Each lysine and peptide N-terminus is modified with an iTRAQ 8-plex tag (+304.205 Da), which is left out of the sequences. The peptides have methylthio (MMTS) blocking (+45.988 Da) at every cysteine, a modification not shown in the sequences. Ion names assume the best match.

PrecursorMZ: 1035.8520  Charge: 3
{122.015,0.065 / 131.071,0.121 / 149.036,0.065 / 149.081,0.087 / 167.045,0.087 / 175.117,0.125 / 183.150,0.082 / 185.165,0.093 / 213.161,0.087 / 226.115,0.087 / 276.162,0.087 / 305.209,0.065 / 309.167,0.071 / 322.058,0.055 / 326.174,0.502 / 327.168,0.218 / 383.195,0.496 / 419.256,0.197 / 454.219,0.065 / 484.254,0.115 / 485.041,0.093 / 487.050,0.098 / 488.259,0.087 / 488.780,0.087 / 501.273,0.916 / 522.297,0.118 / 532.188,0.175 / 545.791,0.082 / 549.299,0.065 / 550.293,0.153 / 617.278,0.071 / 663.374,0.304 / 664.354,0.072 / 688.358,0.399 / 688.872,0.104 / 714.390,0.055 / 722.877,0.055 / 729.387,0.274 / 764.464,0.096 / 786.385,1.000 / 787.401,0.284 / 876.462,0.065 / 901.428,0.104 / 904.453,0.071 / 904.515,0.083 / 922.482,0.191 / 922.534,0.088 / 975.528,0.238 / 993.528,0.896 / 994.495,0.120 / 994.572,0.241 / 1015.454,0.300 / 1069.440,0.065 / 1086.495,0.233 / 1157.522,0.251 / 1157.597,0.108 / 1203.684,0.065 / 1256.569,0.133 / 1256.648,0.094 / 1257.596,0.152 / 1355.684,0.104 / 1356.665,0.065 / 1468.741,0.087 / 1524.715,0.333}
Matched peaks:
y1: 175.117
y2: 276.162
y4: 501.273
y7: 786.385
y8: 901.428
y9: 1015.454
y10: 1086.495
y11: 1157.522
y13: 1355.684
y14: 1468.741
b1: 419.256
b2: 550.293
b3: 663.374
b6: 922.482
b7: 993.528
b9: 1203.684
b12: 1524.715
y4-NH3: 484.254
b7-H2O: 975.528
a2: 522.297
internal-PQ: 226.115
internal-PLDGC: 532.188
cleaved tag: 305.209
ID: NMITGTAPLDGCILVVAANDGPMPQTR (confidence 99%)
Chemical formula: C124[13C]7H221N36[15N]O41S4
Share of listed intensity explained: 54%
Bonds covered: 17 of 26
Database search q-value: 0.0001
Organism: Homo sapiens
Neutral mass: 3104.534 Da

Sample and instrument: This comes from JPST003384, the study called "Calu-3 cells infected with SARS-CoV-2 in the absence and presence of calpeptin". organism=Homo sapiens. The study examines how the proteome of the human lung adenocarcinoma cell line Calu-3 changes on SARS-CoV-2 infection. Infection was done with and without calpeptin, a cysteine protease inhibitor that acts on the viral protease Mpro and on host cathepsin L and calpain. Each sample was fractionated, apparently by cation exchange, and the fractions were analysed by LC-MS/MS. Sample conditions: strain: Calu-3; material: cells. enzyme=trypsin. The experiment used TripleTOF 5600 as its mass spectrometer.